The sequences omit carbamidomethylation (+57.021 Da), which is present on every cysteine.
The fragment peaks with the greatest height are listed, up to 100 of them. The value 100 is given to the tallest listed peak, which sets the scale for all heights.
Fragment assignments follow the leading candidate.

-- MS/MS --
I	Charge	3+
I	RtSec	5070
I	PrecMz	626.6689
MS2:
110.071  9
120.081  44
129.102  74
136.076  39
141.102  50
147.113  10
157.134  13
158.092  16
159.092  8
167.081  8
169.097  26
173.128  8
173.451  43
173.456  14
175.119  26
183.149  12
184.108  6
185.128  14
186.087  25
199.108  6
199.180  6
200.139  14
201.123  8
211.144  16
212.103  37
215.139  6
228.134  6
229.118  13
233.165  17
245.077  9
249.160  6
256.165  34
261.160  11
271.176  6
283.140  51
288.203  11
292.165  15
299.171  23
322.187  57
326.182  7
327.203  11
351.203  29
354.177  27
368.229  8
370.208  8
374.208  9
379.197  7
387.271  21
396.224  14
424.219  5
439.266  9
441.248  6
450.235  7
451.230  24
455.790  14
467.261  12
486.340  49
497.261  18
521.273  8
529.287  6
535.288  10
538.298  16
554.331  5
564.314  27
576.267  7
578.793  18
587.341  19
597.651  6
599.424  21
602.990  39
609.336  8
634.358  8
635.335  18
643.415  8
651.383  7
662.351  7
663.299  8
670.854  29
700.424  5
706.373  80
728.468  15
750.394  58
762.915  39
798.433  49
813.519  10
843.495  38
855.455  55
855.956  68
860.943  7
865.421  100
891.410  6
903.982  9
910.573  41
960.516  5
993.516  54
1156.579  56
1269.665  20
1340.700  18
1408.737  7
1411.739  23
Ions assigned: 175.119 (y1); 322.187 (y2); 451.230 (y3); 564.314 (y4); 750.394 (y5); 865.421 (y6); 993.516 (y7); 497.261 (y7++); 1156.579 (y8); 578.793 (y8++); 1269.665 (y9); 635.335 (y9++); 1340.700 (y10); 670.854 (y10++); 1411.739 (y11); 706.373 (y11++); 762.915 (y12++); 798.433 (y13++); 855.455 (y14++); 903.982 (y15++); 602.990 (y15+++); 169.097 (b2); 283.140 (b3); 354.177 (b4); 467.261 (b5); 538.298 (b6); 609.336 (b7); 158.092 (y1-NH3); 450.235 (b5-NH3); 521.273 (b6-NH3); 141.102 (a2); 326.182 (a4); 439.266 (a5); 157.134 (internal AI-CO); 184.108 (internal PN-CO); 185.128 (internal AI); 186.087 (internal NA); 212.103 (internal PN); 256.165 (internal AIA); 292.165 (internal YK); 299.171 (internal NAI); 327.203 (internal AIAA); 370.208 (internal NAIA); 396.224 (internal PNAI); 120.081 (imm. F); 136.076 (imm. Y); 159.092 (imm. W); 855.956 (y14++ isotope)
Best hit: APNAIAALYKDWLEFR
Estimated confidence: weak
Not ruled out: APNAIAALYKDWIEFR (weak)
Neutral mass: 1876.985 Da
Another precursor seems to contribute: IFPIYSDSIDEIVVLR/3 at m/z 627.01, with 261.160 (b2); 288.203 (y2); 387.271 (y3); 486.340 (y4); 599.424 (y5); 634.358 (b5); 728.468 (y6); 843.495 (y7); 1408.737 (y12)

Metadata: The study covers Sulfurospirillum multivorans and Sulfurospirillum cavolei NBRC 109482. Recorded for this sample: material: cells; extract: crude extract, short SDS gel cleanup. The proteins underwent trypsin digestion. Fragmentation was carried out by HCD, with Orbitrap Fusion as the instrument.